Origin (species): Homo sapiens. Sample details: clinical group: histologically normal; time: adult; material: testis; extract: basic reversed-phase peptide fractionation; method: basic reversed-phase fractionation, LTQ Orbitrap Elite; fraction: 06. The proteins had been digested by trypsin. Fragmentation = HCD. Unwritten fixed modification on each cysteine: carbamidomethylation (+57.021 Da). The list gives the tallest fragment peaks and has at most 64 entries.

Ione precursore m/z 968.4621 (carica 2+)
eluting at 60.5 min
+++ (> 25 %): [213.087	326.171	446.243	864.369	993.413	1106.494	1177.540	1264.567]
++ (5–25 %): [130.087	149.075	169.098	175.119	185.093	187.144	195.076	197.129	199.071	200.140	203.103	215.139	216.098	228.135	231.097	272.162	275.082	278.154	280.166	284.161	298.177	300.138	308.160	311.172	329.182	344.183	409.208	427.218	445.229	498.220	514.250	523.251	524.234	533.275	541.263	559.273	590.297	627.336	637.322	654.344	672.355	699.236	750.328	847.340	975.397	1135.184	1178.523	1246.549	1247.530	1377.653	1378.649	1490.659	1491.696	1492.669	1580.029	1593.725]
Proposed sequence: ETLTNISALENCGSPAMK
Conf.: very strong, 99%
Other possibilities: n/a
Formula: C79H134N22O30S2
Theoretical neutral mass: 1934.9078 Da
Intensity explained: 80%
Bonds covered: 14 of 17
Ion assignments: 278.154: y2 | 446.243: y4 | 533.275: y5 | 590.297: y6 | 750.328: y7 | 864.369: y8 | 993.413: y9 | 1106.494: y10 | 1177.540: y11 | 1264.567: y12 | 1377.653: y13 | 1491.696: y14 | 231.097: b2 | 344.183: b3 | 445.229: b4 | 559.273: b5 | 672.355: b6 | 130.087: y1-NH3 | 847.340: y8-NH3 | 975.397: y9-H2O | 1246.549: y12-H2O | 1247.530: y12-NH3 | 213.087: b2-H2O | 326.171: b3-H2O | 427.218: b4-H2O | 541.263: b5-H2O | 654.344: b6-H2O | 203.103: a2 | 169.098: int PA | 185.093: int SP | 187.144: int TL-CO | 197.129: int TL-H2O | 200.140: int NI-CO | 215.139: int TL | 216.098: int TN | 228.135: int NI | 272.162: int ISA | 275.082: int NC | 300.138: int PAM | 311.172: int LTN-H2O | 329.182: int LTN | 1378.649: y13 M+1